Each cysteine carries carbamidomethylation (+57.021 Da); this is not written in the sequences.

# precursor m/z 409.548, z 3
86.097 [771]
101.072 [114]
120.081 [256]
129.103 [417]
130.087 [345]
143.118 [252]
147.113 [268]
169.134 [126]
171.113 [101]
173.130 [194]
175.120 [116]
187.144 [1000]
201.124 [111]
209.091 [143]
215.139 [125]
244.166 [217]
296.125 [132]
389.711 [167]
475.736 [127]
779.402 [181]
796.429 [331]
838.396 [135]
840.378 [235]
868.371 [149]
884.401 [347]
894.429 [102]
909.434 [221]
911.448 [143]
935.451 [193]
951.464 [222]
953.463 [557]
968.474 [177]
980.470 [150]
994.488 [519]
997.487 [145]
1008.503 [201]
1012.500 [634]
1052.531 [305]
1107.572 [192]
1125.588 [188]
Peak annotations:
ion	m/z
immonium L/I	86.097
immonium Q	101.072
y1-H2O	129.103
y1-NH3	130.087
y1	147.113
int IS-CO	173.130
a2	187.144
int IS	201.124
b2	215.139
a8	840.378
b8	868.371
y8-NH3	894.429
y8	911.448
y9-H2O	994.488
y9	1012.500
y10-H2O	1107.572
y10	1125.588
Candidates:
1. TLTDAQISIVK with a calcium ion in place of two protons (+37.947 Da); the site is not settled, probability 90%
Species: Sordaria macrospora

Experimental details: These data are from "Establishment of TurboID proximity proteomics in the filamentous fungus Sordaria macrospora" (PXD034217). The sample material stems from Sordaria macrospora. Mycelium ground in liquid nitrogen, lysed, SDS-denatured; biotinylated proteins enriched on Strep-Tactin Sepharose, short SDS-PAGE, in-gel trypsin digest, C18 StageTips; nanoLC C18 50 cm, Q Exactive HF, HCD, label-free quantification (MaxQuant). Sample conditions: material: mycelium; medium: Sordaria Westergaard's medium with 50 nM biotin and 40 mg/L arginine; time: 4 days growth; treatment: biotin boost 10 µM, 30 min; extract: biotin affinity purification (Strep-Tactin). Protein digestion was performed with trypsin. MS/MS acquired on Q Exactive HF. Processing: isotope clusters collapsed and converted to charge 1; other peaks left as measured.